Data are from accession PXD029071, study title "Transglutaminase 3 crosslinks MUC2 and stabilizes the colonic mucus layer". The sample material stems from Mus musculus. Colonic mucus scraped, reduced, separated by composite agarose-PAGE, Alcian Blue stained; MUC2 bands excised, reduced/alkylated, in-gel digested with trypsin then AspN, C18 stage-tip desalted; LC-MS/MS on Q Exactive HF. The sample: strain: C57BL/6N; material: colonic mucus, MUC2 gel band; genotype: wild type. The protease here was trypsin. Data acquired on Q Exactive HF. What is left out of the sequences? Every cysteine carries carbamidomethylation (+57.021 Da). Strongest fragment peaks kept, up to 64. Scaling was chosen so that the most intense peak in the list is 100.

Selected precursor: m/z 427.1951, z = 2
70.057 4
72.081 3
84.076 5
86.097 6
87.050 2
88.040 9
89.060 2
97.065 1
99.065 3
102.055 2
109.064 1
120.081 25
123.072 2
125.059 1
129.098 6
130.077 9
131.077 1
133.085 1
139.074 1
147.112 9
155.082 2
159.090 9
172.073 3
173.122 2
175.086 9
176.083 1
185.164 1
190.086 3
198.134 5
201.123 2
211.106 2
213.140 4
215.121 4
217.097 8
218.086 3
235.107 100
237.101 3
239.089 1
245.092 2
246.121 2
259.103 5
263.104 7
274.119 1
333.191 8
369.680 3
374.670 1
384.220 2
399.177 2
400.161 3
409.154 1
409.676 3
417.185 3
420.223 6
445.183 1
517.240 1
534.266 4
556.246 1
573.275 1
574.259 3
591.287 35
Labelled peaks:
* 147.112 = y1 +K
* 333.191 = y2 +W
* 420.223 = y3 +S
* 534.266 = y4 +N
* 591.287 = y5 +G
* 369.680 = y6++ +F
* 263.104 = b2 +DF
* 517.240 = y4-NH3
* 573.275 = y5-H2O
* 574.259 = y5-NH3
* 245.092 = b2-H2O
* 88.040 = a1
* 235.107 = a2
* 246.121 = internal SW-CO
* 259.103 = internal GNS
* 274.119 = internal SW
* 445.183 = internal GNSW
* 120.081 = immonium F
* 159.090 = immonium W
Peptide call: DFGNSWK
Match confidence: 99%
Modified residues: none
Formula: C39H52N10O12
Calculated mass: 852.3766 Da
Error: -1.1 ppm
Matched intensity: 66%
Backbone bonds with an ion: 6 of 6
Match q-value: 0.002
Protein: Mucin-2 (Muc2, Q80Z19)
Organism: Mus musculus
Precursor neutral mass: 852.376 Da
Cleavage: one end was not made by the enzyme